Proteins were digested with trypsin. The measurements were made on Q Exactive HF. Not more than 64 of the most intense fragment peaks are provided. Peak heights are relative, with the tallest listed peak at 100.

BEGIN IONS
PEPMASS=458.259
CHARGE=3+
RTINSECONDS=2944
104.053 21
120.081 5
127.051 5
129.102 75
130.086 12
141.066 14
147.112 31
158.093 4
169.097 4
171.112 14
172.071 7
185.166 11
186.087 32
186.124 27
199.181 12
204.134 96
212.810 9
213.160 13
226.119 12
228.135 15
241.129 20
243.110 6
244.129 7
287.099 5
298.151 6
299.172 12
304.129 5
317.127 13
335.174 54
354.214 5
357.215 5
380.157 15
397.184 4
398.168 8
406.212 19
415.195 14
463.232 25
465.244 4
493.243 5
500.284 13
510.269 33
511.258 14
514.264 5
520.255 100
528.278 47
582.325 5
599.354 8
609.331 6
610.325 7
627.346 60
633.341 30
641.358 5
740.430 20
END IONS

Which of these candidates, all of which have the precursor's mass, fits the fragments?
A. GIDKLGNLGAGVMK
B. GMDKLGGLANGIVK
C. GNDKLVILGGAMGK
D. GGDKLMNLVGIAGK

Candidate C. The number of matched b and y ions is 2 for A, 1 for B, 13 for C and 2 for D.

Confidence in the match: confident
Matched peaks: 104.05 (imm(M)), 129.10 (y1-H2O), 130.09 (y1-NH3), 147.11 (y1), 171.11 (int(LG)), 172.07 (b2), 185.17 (int(LV-CO)), 186.09 (int(GGA)), 186.12 (y2-H2O), 204.13 (y2), 213.16 (int(LV)), 228.14 (int(LGG)), 244.13 (int(DK)), 287.10 (b3), 299.17 (int(LGGA)), 317.13 (int(GGAM)), 335.17 (y3), 357.22 (int(DKL)), 397.18 (b4-H2O), 398.17 (b4-NH3), 406.21 (y4), 415.20 (b4), 463.23 (y5), 500.28 (a5), 510.27 (b5-H2O), 520.26 (y6), 528.28 (b5), 599.35 (a6), 609.33 (b6-H2O), 610.33 (b6-NH3), 627.35 (b6), 633.34 (y7), 740.43 (b7)